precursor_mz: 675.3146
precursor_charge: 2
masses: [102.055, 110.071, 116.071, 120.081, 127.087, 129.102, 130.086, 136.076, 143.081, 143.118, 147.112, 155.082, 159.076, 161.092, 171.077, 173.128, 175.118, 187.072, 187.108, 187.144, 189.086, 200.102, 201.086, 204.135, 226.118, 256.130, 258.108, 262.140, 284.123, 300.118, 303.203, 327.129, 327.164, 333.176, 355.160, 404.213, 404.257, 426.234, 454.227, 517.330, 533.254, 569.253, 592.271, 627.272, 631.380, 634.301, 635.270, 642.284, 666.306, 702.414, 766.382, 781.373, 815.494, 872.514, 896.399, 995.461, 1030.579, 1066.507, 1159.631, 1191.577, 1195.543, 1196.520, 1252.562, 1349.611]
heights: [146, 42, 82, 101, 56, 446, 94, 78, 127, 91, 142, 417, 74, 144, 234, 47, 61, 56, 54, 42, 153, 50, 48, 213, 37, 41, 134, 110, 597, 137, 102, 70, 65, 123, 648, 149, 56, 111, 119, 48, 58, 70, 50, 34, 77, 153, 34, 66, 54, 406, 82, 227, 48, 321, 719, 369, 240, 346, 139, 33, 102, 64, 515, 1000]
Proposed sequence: PGEAVDFTEAADK - confident, 99%
Modified residues: none; Monoisotopic mass: 1348.6147 Da; Intensity explained: 69%; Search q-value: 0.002; Observed mass: 1348.615 Da; Cleavage: one end was not made by the enzyme; Order taken from the database: none
Identified fragments: p = 1349.611, y8 = 896.399, b4 = 355.160, b3 = 284.123, y12 = 1252.562, y1-H2O = 129.102, b2 = 155.082, y9 = 995.461, y10 = 1066.507, y7 = 781.373, y6 = 634.301, y4 = 404.213, E immonium = 102.055, y1 = 147.112, internal-GEA = 258.108, internal-AA = 143.081, y3 = 333.176, b5 = 454.227, a5 = 426.234, y2 = 262.140, y11 = 1195.543, F immonium = 120.081, y1-NH3 = 130.086, internal-GE-CO = 159.076, b6 = 569.253, a4 = 327.164, y5 = 533.254, internal-GE = 187.072, a2 = 127.087, p-H2O 2+ = 666.306, internal-EA = 201.086, a3 = 256.130

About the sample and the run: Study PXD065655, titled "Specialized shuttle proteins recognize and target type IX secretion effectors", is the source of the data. Source species: Flavobacterium johnsoniae. Conditions of this sample: strain: CJ1827 (streptomycin-resistant derivative of ATCC 17061); material: cell lysate; medium: Casitone Yeast Extract (CYE); extract: anti-GFP co-immunoprecipitation after DSSO cross-linking. Cleavage enzyme: trypsin. Spectrometer: Q Exactive Plus. Where isotope peaks gave a fragment's charge, it was converted to its singly charged m/z.